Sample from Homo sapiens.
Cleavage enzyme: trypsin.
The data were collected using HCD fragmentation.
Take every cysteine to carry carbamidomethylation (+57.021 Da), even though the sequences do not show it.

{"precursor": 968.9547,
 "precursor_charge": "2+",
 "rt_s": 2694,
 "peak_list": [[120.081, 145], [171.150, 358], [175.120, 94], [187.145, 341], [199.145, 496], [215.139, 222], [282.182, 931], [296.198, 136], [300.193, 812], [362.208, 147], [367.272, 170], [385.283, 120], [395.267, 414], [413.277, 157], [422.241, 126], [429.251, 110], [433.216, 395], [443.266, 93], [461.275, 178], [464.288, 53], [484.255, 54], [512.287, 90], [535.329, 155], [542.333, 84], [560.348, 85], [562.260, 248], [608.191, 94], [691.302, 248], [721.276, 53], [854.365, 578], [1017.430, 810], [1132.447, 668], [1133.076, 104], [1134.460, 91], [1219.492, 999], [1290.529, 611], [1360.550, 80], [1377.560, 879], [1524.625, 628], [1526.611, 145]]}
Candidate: VVTIFSASN(+0.98)YYEEGSNR
Est. probability: 0.99
Formula: C85H125N21O31
Intensity explained: 87%
Protein: Serine/threonine-protein phosphatase with EF-hands 1 (PPEF1, O14829)
Protein positions: 418-434
Order not shown by the fragments: G14-N16
Labelled peaks: 1219.49 = y10; 282.18 = b3-H2O; 1377.56 = y12; 300.19 = b3; 1017.43 = y8; 1132.45 = y9; 1524.63 = y13; 1290.53 = y11; 854.37 = y7; 199.15 = b2; 395.27 = b4-H2O; 433.22 = y4; 171.15 = a2; 187.15 = int. TI-CO; 691.30 = y6; 562.26 = y5; 215.14 = int. TI; 461.28 = int. VTIF; 413.28 = b4; 362.21 = int. TIF; 120.08 = imm F; 385.28 = a4; 175.12 = y1; 560.35 = b5; 542.33 = b5-H2O